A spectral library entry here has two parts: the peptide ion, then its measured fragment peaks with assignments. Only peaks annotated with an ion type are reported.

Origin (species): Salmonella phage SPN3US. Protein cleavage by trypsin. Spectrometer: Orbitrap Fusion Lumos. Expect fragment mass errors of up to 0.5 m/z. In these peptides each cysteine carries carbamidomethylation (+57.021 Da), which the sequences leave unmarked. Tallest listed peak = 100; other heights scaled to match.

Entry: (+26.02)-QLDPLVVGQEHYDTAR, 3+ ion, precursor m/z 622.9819
x:110.2 | intensity:33 | assignment:imm(H)
x:127.2 | intensity:43 | assignment:a1
x:136.1 | intensity:17 | assignment:imm(Y)
x:155.1 | intensity:19 | assignment:b1
x:157.2 | intensity:15 | assignment:y1-H2O
x:175.2 | intensity:22 | assignment:y1
x:240.2 | intensity:72 | assignment:a2
x:251.2 | intensity:27 | assignment:b2-NH3
x:268.2 | intensity:28 | assignment:b2
x:347.3 | intensity:54 | assignment:y3
x:366.2 | intensity:19 | assignment:b3-NH3
x:383.3 | intensity:25 | assignment:b3
x:462.3 | intensity:16 | assignment:y4
x:463.3 | intensity:28 | assignment:b4-NH3 or y12^3
x:480.3 | intensity:12 | assignment:b4
x:510.5 | intensity:21 | assignment:y8^2
x:539.0 | intensity:72 | assignment:y9^2
x:588.5 | intensity:100 | assignment:y10^2
x:593.4 | intensity:11 | assignment:b5
x:625.3 | intensity:33 | assignment:y5
x:626.4 | intensity:12 | assignment:y5+i
x:637.9 | intensity:45 | assignment:y11^2
x:694.7 | intensity:29 | assignment:y12^2 or b12-H2O^2
x:743.2 | intensity:55 | assignment:y13^2
x:762.4 | intensity:30 | assignment:y6
x:763.5 | intensity:15 | assignment:y6+i
x:891.5 | intensity:16 | assignment:y7
x:1019.4 | intensity:11 | assignment:y8
x:1076.5 | intensity:45 | assignment:y9
x:1077.5 | intensity:34 | assignment:y9+i
x:1175.6 | intensity:22 | assignment:y10
Estimated probability: 0.90